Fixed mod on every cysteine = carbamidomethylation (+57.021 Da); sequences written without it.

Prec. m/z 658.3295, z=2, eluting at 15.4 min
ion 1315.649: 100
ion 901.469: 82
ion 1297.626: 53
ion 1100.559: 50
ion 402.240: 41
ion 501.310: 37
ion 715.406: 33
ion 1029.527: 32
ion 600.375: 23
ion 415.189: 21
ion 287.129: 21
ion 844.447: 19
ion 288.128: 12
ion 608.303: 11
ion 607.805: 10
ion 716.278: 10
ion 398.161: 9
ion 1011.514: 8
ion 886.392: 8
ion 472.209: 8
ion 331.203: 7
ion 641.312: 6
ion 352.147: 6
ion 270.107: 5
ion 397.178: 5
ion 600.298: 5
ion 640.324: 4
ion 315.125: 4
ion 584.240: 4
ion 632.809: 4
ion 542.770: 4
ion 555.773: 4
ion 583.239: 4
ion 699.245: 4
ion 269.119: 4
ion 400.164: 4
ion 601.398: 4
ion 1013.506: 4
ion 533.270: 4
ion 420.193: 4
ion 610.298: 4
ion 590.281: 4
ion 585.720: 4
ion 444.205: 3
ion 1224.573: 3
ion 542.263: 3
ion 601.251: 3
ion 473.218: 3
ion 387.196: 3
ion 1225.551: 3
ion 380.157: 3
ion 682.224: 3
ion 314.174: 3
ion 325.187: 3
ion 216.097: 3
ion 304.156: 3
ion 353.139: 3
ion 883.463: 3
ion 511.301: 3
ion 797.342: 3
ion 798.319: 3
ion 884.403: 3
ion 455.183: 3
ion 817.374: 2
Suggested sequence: TNAQGEDVVAGVR - 99%
PTMs: none
Molecular formula: C53H90N18O21
Bond coverage: 10 of 12
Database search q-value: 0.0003
Observed mass: 1314.644 Da
Residues whose order the peaks leave open: G11-R13
Annotation: 1315.65 [p], 901.47 [y(9)], 1100.56 [y(11)], 402.24 [y(4)], 501.31 [y(5)], 715.41 [y(7)], 1029.53 [y(10)], 600.38 [y(6)], 415.19 [b(4)], 287.13 [b(3)], 844.45 [y(8)], 608.30 [y(12) 2+ iso1], 607.81 [y(12) 2+], 716.28 [b(7)], 398.16 [b(4)-NH3], 1011.51 [y(10)-H2O], 472.21 [b(5)], 331.20 [y(3)], 270.11 [b(3)-NH3], 397.18 [b(4)-H2O], 315.13 [internal-QGE], 542.77 [y(11)-NH3 2+ iso1], 583.24 [b(6)-H2O], 699.25 [b(7)-NH3], 269.12 [b(3)-H2O], 542.26 [y(11)-NH3 2+], 601.25 [b(6)], 387.20 [a(4)], 314.17 [y(3)-NH3], 216.10 [b(2)], 883.46 [y(9)-H2O], 797.34 [b(8)-H2O], 798.32 [b(8)-NH3], 455.18 [b(5)-NH3]

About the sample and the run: The protein sample was treated with trypsin for digestion.